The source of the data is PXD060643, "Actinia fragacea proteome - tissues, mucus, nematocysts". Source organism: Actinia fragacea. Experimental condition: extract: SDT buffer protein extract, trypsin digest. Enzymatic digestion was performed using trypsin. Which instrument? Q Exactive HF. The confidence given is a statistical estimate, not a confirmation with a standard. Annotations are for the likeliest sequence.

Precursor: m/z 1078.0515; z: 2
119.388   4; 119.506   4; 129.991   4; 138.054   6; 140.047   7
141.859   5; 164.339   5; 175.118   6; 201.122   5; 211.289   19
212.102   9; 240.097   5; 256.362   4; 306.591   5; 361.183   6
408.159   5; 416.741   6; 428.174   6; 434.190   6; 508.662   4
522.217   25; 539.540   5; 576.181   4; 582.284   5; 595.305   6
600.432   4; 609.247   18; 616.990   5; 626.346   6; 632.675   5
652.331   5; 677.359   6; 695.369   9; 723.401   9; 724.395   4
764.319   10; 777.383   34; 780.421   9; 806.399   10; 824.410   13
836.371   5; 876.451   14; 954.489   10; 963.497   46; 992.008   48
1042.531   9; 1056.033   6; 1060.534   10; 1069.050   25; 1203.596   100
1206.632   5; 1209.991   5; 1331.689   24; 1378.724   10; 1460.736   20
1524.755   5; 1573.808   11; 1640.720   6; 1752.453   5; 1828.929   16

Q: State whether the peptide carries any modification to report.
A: Negative.

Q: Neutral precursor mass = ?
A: Taking the proton mass 1.00728 off the m/z and then multiplying by 2 gives 2154.088 Da.

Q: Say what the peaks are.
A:
ion	m/z
y1 +R	175.118
y3 +GE	361.183
y7	777.383
y8 +V	876.451
y11 +PTE	1203.596
y12 +K	1331.689
y13 +E	1460.736
y14 +L	1573.808
y17 +PGT	1828.929
y18++ +P	963.497
y19++ +G	992.008
y20++ +T	1042.531
b7	582.284
b8 +L	695.369
b9 +E	824.410
b14	1378.724
y18-H2O++	954.489
b3-H2O	212.102
b8-H2O	677.359
b9-H2O	806.399
precursor-H2O++	1069.050
internal PPGTLE	595.305
internal PGTLEK	626.346

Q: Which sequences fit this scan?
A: ATGPPGTLEKPTEVPTAFGER [near certain, 99%]